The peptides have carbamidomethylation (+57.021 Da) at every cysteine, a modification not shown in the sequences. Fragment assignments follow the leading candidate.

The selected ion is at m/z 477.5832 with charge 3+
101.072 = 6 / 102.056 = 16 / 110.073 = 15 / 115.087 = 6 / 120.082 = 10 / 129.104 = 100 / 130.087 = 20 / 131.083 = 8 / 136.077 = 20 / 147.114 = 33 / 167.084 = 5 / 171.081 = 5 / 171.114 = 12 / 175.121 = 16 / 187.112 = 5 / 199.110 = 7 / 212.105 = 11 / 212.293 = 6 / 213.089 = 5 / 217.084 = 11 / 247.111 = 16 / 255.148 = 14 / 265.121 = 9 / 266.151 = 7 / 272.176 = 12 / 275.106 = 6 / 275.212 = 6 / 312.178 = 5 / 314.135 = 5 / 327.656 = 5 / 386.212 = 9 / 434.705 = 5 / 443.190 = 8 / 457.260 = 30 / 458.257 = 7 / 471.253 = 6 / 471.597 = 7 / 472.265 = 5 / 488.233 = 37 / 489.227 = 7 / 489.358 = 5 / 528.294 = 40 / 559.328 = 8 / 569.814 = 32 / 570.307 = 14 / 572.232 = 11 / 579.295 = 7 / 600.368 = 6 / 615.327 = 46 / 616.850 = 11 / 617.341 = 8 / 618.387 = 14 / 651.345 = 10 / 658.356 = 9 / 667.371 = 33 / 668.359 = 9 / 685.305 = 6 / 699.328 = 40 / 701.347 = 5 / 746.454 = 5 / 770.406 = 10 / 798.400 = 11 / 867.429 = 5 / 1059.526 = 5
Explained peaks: 102.056 a1 | 136.077 Imm-Y | 175.121 y1 | 255.148 y2-NH3 | 265.121 a2 | 272.176 y2 | 275.106 b2-H2O | 457.260 y4 | 488.233 b4-H2O | 528.294 y5 | 569.814 y11++ | 615.327 y6 | 651.345 y12++ | 699.328 b6-H2O | 798.400 b7-H2O
Sequence: EYGRPNVSAANPR (confidence 99%)
Matched intensity: 39% | Bonds covered: 7 of 12 | From protein: Valine--tRNA ligase (VARS1, P26640) | Location: 322-334 | Taxon: Homo sapiens | Peptide ends: one end was not made by the enzyme | Residues whose order the peaks leave open: G3-V7, A10-N11

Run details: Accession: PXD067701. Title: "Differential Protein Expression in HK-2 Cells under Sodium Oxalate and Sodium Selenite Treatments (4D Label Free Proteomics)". Origin (species): Homo sapiens. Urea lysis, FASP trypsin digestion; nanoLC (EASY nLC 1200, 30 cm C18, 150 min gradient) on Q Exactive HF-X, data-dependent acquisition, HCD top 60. Digestion protease: trypsin. Fragmentation was carried out by HCD.